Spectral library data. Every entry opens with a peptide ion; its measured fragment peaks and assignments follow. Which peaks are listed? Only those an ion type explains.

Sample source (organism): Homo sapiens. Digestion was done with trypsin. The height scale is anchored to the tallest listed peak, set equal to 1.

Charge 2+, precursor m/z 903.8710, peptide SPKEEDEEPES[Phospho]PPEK
[470.263,0.29] y4,
[571.273,0.48] b5,
[766.281,0.36] b13^2+,
[811.832,0.99] y13^2+,
[815.344,0.31] b7,
[845.333,0.18] y7-18,
[854.884,1.00] p-98^2+,
[863.355,0.25] y7,
[916.393,0.32] a8,
[944.378,0.21] b8,
[992.394,0.24] y8,
[1121.434,0.29] y9,
[1219.453,0.18] y10-17,
[1365.536,0.22] y11
Confidence: 0.99